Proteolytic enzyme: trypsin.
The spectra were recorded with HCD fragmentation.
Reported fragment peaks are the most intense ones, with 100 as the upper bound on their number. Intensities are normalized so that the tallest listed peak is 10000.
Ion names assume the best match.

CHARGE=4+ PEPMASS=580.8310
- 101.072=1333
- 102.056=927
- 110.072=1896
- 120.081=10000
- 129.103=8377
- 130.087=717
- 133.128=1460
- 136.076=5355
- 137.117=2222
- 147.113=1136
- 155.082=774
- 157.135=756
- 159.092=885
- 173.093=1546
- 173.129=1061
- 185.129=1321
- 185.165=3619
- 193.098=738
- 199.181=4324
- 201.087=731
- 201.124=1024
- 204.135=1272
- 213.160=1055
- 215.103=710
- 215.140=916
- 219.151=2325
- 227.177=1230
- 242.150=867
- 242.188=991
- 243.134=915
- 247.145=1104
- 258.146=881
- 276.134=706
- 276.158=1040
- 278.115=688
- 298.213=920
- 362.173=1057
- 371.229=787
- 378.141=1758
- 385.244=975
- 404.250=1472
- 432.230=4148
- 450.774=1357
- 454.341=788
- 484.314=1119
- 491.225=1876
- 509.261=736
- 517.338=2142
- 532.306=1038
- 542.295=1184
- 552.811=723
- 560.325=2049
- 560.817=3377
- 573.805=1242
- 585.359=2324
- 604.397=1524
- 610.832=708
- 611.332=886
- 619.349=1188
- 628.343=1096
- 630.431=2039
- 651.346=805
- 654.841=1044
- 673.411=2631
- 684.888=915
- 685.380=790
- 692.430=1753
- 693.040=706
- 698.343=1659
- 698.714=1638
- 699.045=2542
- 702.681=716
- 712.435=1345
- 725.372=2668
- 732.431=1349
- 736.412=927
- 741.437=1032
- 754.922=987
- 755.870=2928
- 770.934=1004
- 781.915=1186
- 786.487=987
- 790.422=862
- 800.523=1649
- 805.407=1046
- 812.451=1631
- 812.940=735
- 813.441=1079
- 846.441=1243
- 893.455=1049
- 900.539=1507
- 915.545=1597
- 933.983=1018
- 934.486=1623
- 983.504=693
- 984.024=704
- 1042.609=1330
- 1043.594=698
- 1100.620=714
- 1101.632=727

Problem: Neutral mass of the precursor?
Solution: In daltons, 2319.295, from (m/z − 1.00728) × 4.

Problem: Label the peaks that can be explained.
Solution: {"y1": 147.113, "y2": 276.158, "y3": 404.250, "y4": 517.338, "y5": 630.431, "y9": 1100.620, "y10 2+": 619.349, "y13 2+": 754.922, "y16 2+": 933.983, "y17 2+": 983.504, "y18 3+": 698.714, "y19 3+": 736.412, "b2": 227.177, "b4": 454.341, "b7": 812.451, "b10 2+": 542.295, "b11 2+": 610.832, "b13 2+": 725.372, "b14 2+": 781.915, "y1-H2O": 129.103, "y1-NH3": 130.087, "y2-H2O": 258.146, "y6-NH3": 741.437, "y6-NH3 2+": 371.229, "a2": 199.181, "int(ILKE)": 484.314, "imm. Q": 101.072, "imm. E": 102.056, "imm. H": 110.072, "b11 2+ 13C": 611.332, "y18 3+ 13C": 699.045, "y16 2+ 13C": 934.486, "y9 13C": 1101.632}

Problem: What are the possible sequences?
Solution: LLKVDQDSALHNDLQILKEK - 99%

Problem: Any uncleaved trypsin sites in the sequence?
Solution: The missed-cleavage count is 2, with no cut after K3 and K18.

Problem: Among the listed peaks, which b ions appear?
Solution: b2, b4, b7, b10, b11, b13 and b14.

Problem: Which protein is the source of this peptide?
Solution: Ubiquitin-conjugating enzyme E2 Q1 (UBE2Q1, Q7Z7E8), residues 290 to 309.

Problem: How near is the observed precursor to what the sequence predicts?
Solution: Using the theoretical m/z of 580.8272, one obtains an error of +6.5 ppm.